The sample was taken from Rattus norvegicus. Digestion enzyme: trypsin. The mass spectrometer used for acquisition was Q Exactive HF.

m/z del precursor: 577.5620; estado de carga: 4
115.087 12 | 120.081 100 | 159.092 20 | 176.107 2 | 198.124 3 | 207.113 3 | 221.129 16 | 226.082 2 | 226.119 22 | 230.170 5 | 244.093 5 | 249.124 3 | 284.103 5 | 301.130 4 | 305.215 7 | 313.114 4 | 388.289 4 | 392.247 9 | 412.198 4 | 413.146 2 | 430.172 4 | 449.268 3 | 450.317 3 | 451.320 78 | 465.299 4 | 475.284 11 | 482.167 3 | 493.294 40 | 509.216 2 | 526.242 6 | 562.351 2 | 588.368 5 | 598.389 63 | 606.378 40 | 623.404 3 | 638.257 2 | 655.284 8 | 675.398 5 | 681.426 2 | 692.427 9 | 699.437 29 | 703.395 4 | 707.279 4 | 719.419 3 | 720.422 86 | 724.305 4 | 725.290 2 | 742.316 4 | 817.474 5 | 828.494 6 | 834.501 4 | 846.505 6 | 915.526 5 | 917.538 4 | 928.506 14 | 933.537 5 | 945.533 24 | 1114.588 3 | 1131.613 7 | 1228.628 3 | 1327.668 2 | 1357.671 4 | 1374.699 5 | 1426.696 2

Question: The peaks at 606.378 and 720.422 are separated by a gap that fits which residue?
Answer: Observed 114.044, residue mass 114.043, matched to asparagine (N).

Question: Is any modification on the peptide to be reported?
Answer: Yes, the peptide is modified: a TMTpro tag on the N-terminus and a TMTpro tag on K14.

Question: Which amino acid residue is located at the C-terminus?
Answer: K, lysine.

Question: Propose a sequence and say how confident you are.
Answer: (tmtpro)-STLNPQWNESFTFK(tmtpro), confident

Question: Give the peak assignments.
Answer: immonium F (120.081) | immonium W (159.092) | internal PQ-CO (198.124) | internal FT-CO (221.129) | internal NE-H2O (226.082) | internal PQ (226.119) | internal NE (244.093) | internal FT (249.124) | internal WN (301.130) | tag ion (305.215) | b1 (392.247) | internal PQW (412.198) | internal WNE (430.172) | y1 (451.320) | a2 (465.299) | b2-H2O (475.284) | b2 (493.294) | internal NPQW (526.242) | b3-H2O (588.368) | y2 (598.389) | b3 (606.378) | internal PQWNE (655.284) | y3-H2O (681.426) | a4 (692.427) | y3 (699.437) | b4-NH3 (703.395) | b4 (720.422) | internal PQWNES (742.316) | b5 (817.474) | y4-H2O (828.494) | y4 (846.505) | y5-H2O (915.526) | a6 (917.538) | b6-NH3 (928.506) | y5 (933.537) | b6 (945.533) | b7-NH3 (1114.588) | b7 (1131.613) | b8-NH3 (1228.628) | b9-NH3 (1357.671) | b9 (1374.699)

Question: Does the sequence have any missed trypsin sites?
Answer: Missed cleavages: none.

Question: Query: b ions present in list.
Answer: b1, b2, b3, b4, b5, b6, b7 and b9.

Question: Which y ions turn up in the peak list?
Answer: y1, y2, y3, y4 and y5.

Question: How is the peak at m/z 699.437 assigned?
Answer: m/z 699.437 is y3: the last 3 residues (TFK), charge 1+.